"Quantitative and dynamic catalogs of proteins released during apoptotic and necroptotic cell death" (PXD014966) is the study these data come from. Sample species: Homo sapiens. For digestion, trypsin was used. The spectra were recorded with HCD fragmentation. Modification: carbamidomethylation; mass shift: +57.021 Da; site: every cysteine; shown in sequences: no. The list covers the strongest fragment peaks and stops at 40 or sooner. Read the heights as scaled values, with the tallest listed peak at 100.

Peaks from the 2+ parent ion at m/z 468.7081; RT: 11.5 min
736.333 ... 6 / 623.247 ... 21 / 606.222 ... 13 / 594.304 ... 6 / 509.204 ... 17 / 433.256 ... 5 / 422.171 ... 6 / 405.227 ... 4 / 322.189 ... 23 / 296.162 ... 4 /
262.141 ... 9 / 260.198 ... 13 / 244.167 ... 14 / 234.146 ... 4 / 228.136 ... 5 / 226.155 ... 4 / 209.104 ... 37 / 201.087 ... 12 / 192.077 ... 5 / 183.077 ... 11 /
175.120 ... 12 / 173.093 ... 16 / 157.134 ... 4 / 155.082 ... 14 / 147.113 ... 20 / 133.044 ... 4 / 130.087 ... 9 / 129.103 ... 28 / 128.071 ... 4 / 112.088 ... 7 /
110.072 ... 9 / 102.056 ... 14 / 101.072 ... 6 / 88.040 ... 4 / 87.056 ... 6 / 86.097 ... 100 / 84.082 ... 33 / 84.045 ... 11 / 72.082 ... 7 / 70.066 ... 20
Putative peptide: KPSDCDSK
ID confidence: 80%
Neutral mass: 935.402 Da
Peak assignments:
imm P 70.066
imm K-NH3 84.082
imm D 88.040
y1-H2O 129.103
y1-NH3 130.087
imm C(cam) 133.044
y1 147.113
b2 226.155
y2 234.146
b3-NH3 296.162
y4 509.204
y5-H2O 606.222